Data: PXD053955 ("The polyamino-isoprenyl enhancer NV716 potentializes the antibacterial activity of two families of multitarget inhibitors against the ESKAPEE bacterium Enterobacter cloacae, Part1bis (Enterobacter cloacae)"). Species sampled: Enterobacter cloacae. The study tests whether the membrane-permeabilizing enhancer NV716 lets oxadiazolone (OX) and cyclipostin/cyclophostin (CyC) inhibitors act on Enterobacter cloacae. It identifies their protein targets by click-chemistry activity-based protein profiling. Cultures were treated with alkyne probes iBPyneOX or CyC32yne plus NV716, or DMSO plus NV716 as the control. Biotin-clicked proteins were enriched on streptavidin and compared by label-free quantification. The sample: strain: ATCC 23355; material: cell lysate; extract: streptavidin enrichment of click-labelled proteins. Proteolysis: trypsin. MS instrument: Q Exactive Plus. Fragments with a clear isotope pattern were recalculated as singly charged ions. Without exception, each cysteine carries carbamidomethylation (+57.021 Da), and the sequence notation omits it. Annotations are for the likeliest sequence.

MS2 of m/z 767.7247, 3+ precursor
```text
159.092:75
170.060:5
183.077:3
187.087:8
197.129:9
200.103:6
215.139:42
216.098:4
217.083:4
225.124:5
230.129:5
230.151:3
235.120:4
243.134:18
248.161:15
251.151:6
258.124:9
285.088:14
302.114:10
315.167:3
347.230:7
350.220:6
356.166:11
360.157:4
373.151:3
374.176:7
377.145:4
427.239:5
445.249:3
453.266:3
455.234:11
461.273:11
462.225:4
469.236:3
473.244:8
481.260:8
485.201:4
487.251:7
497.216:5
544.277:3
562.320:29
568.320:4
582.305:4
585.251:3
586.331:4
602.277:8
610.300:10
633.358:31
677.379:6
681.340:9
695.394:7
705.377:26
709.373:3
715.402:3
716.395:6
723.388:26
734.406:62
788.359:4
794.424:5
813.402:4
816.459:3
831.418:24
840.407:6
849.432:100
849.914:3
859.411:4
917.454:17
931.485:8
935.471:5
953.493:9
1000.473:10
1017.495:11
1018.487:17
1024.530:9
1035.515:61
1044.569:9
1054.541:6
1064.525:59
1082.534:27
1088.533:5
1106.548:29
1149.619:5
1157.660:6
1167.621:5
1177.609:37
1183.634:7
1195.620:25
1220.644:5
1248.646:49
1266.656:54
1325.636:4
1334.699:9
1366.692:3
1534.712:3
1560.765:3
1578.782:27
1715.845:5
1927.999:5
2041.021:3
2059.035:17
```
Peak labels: 849.432 [y8] | 159.092 [W immonium] | 734.406 [y7] | 1035.515 [y9] | 1064.525 [b9-H2O] | 1266.656 [b11] | 1248.646 [b11-H2O] | 215.139 [a2] | 1177.609 [b10-H2O] | 633.358 [y6] | 562.320 [y5] | 1106.548 [y10] | 1578.782 [y14] | 1082.534 [b9] | 705.377 [b6-H2O] | 723.388 [b6] | 1195.620 [b10] | 831.418 [y8-H2O] | 243.134 [b2] | 917.454 [b8-H2O] | 2059.035 [y18] | 1018.487 [y9-NH3] | 248.161 [y2] | 461.273 [y4] | 1017.495 [y9-H2O] | 356.166 [b3-H2O] | 455.234 [b4-H2O] | 302.114 [WD internal] | 258.124 [AW internal] | 481.260 [MVIH internal] | 473.244 [b4] | 695.394 [a6] | 347.230 [y3] | 374.176 [b3] | 251.151 [IH internal] | 350.220 [VIH internal] | 716.395 [y7-H2O] | 1054.541 [a9] | 1088.533 [y10-H2O] | 1715.845 [y15] | 1927.999 [y17] | 1167.621 [a10] | 230.129 [AW-CO internal] | 497.216 [HPDF internal] | 935.471 [b8] | 225.124 [b2-H2O] | 216.098 [TN internal] | 360.157 [PDF internal] | 586.331 [b5] | 235.120 [HP internal] | 217.083 [DT internal] | 568.320 [b5-H2O] | 1560.765 [y14-H2O] | 445.249 [a4] | 544.277 [PDFLA internal] | 373.151 [AWD internal] | 1366.692 [y12] | 315.167 [TNV internal] | 849.914 [y15-NH3^2+] | 2041.021 [y18-H2O] | 230.151 [y2-H2O]
Putative peptide: ELMVIHPDFLAWDTATNVTK
Confidence: firm, 99%
Elemental formula: C105H161N25O31S
Error: +0.5 ppm
Intensity explained: 82%
Cleavages seen: 16 of 19
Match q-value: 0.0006
Observed mass: 2300.152 Da